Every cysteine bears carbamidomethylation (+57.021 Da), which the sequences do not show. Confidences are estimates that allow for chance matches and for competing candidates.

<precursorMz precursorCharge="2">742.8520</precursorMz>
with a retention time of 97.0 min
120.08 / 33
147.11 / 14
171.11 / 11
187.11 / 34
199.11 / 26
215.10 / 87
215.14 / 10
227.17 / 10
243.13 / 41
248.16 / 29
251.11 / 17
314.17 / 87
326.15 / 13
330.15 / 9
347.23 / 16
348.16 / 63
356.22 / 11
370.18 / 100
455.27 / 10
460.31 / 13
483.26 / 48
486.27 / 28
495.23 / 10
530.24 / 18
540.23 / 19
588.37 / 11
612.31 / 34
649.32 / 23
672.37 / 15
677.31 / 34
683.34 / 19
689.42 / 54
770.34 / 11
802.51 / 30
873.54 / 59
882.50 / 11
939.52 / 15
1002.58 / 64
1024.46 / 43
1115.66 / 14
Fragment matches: {"251.11": "y(2) +TM", "348.16": "y(3) +P", "495.23": "y(4) +F", "1024.46": "y(9)", "215.10": "b(2) +DV", "314.17": "b(3) +V", "330.15": "y(3)-H2O", "187.11": "a(2)", "326.15": "int PPM", "677.31": "int PPMGFF", "120.08": "imm. F"}
Candidate: DVVFPPMGFFPTM (99%)
Theoretical neutral mass: 1483.6880 Da
Precursor error: +1.0 ppm
Intensity explained: 36%
Bonds covered: 6 of 12
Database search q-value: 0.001
Source protein: Uncharacterized protein (PSYICH_LOCUS10273, A0A9P0GI97)
Taxon: Psylliodes chrysocephalus
Observed mass: 1483.689 Da
Stretches of unproven order: D1-V2, P5-F9, T12-M13

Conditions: Sample organism: Psylliodes chrysocephalus. Recorded for this sample: material: whole body, adult females (pool of 4). Protein digestion was performed with trypsin. MS/MS on Q Exactive, fragmentation by HCD.